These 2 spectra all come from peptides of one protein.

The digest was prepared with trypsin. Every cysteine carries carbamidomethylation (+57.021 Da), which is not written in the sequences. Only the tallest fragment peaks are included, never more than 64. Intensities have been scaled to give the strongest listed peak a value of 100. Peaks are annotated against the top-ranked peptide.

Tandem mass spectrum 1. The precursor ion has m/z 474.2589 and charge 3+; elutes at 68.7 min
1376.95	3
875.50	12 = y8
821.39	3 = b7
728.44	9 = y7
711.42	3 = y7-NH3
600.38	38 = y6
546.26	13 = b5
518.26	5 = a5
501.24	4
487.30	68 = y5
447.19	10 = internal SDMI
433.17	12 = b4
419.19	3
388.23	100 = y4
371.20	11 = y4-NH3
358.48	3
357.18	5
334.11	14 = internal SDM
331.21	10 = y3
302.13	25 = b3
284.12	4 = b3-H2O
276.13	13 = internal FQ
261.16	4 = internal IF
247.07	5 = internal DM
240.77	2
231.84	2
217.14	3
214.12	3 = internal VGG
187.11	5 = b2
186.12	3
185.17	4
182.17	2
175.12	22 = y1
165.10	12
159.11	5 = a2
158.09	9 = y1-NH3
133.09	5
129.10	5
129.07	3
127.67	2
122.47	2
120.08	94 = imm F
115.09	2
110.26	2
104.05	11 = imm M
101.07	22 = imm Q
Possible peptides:
1. VSDMIFQLVGGVR - firm, 99%

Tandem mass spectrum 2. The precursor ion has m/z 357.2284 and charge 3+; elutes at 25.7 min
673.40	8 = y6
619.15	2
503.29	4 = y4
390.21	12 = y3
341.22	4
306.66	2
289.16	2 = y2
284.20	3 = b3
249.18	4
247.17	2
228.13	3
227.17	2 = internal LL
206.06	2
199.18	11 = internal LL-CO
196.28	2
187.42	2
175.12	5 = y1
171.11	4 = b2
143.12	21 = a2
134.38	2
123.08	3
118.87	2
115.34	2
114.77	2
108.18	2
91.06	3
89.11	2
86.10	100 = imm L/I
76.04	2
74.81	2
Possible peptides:
1. GLLIGILTNR - firm, 99%

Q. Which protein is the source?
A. Inosine-5'-monophosphate dehydrogenase (guaB, P56088, Helicobacter pylori).

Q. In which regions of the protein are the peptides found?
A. GLLIGILTNR (127-136), VSDMIFQLVGGVR (422-434).

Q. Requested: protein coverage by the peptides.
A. 5% of the sequence (23 out of 481 residues).